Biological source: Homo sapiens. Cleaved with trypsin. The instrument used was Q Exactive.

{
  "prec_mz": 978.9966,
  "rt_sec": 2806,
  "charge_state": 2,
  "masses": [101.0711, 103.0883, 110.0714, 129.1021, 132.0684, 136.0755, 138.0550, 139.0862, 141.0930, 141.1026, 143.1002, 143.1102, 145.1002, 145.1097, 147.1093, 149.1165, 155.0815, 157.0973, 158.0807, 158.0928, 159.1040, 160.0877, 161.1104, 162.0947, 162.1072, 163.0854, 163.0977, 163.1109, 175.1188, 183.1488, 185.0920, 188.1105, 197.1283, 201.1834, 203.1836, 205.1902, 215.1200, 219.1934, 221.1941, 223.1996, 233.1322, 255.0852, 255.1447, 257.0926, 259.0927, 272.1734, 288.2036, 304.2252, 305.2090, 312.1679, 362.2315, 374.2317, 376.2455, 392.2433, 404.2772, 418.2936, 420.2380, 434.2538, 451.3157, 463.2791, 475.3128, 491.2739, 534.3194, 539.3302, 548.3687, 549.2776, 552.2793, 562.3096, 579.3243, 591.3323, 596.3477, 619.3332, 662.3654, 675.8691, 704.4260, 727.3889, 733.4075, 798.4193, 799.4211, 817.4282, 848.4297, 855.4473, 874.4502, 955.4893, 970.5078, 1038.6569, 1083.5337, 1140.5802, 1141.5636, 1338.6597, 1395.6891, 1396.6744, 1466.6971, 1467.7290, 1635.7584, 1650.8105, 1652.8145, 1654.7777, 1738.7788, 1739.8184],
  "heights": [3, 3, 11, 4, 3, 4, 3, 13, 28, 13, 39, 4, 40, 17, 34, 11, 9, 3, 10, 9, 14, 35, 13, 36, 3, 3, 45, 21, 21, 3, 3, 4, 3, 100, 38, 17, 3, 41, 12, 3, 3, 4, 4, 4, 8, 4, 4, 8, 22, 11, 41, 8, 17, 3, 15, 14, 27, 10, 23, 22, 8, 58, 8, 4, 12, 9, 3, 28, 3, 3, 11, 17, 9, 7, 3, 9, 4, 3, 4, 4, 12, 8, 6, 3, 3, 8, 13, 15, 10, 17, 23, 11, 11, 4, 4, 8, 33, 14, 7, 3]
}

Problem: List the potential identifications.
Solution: (itraq8)-GEAGPTGPMGAMGPLGPR
Certainty: very strong, 99%

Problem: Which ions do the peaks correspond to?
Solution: y1-NH3 (158.09), y1 (175.12), y2-NH3 (255.14), y2 (272.17), whole tag (305.21), y3-NH3 (312.17), b1 (362.23), a2 (463.28), b2 (491.27), a3 (534.32), y5 (539.33), b3 (562.31), y6-NH3 (579.32), y6 (596.35), b4 (619.33), y7 (727.39), y8 (798.42), b6-H2O (799.42), b6 (817.43), y9 (855.45), b7 (874.45), y11 (1083.53), y12 (1140.58), b10-H2O (1141.56), y14 (1338.66), y15 (1395.69), y16 (1466.70)